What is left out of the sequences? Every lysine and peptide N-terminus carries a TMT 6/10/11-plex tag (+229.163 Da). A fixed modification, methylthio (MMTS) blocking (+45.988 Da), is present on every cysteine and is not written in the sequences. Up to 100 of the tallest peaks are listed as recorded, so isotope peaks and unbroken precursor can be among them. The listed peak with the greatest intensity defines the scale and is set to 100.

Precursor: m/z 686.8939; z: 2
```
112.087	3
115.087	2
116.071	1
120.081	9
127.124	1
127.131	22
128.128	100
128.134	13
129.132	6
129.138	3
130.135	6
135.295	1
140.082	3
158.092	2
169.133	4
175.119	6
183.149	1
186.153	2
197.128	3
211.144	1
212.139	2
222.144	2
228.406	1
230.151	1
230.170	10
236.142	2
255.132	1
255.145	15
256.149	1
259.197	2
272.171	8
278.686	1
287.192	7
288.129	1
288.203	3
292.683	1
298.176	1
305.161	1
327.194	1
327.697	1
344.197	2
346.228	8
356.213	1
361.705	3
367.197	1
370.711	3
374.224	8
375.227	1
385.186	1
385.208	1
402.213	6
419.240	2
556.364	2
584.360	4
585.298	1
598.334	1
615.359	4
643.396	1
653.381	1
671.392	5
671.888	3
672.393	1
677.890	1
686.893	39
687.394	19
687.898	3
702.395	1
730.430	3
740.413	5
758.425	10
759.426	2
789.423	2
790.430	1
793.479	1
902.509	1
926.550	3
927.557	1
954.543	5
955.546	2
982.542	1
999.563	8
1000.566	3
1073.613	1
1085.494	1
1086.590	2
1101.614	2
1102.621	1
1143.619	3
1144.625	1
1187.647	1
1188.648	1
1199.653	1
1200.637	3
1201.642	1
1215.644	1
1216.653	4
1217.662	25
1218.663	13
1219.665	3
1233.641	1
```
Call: GSPLSSPVFPR
ID confidence: 99%
Formula: C60[13C]4H102N15[15N]O17
From protein: Desmin (DES, G1SEF9)
Organism: Oryctolagus cuniculus
Neutral mass: 1371.773 Da
Peak labels: 175.119 [y1] | 272.171 [y2] | 419.240 [y3] | 615.359 [y5] | 702.395 [y6] | 789.423 [y7] | 902.509 [y8] | 999.563 [y9] | 1086.590 [y10] | 287.192 [b1] | 374.224 [b2] | 584.360 [b4] | 671.392 [b5] | 758.425 [b6] | 954.543 [b8] | 1101.614 [b9] | 158.092 [y1-NH3] | 255.145 [y2-NH3] | 402.213 [y3-NH3] | 598.334 [y5-NH3] | 982.542 [y9-NH3] | 356.213 [b2-H2O] | 653.381 [b5-H2O] | 740.413 [b6-H2O] | 259.197 [a1] | 346.228 [a2] | 556.364 [a4] | 643.396 [a5] | 730.430 [a6] | 926.550 [a8] | 1073.613 [a9] | 677.890 [prec-H2O 2+] | 686.893 [prec 2+] | 169.133 [int(PV-CO)] | 183.149 [int(PL-CO)] | 197.128 [int(PV)] | 211.144 [int(PL)] | 298.176 [int(SPL)] | 344.197 [int(PVF)] | 385.208 [int(SPLS)] | 112.087 [Imm-R-NH3] | 120.081 [Imm-F] | 230.170 [cleaved tag] | 127.124 [reporter] | 127.131 [reporter] | 128.128 [reporter] | 128.134 [reporter] | 129.132 [reporter] | 129.138 [reporter] | 130.135 [reporter] | 256.149 [y2-NH3 isotope] | 375.227 [b2 isotope] | 672.393 [b5 isotope] | 687.394 [prec 2+ isotope] | 687.898 [prec 2+ 2nd isotope] | 759.426 [b6 isotope] | 790.430 [y7 isotope] | 927.557 [a8 isotope] | 955.546 [b8 isotope] | 1000.566 [y9 isotope] | 1102.621 [b9 isotope]

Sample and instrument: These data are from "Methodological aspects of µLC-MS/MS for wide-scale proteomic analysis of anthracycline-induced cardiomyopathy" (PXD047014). The biological source of the sample is Oryctolagus cuniculus. Sample conditions: strain: New Zealand White; material: left ventricular myocardium; tmt channels: daunorubicin-treated and saline control, 3 animals each. The digest was prepared with trypsin. Spectra were recorded on Q Exactive using HCD fragmentation.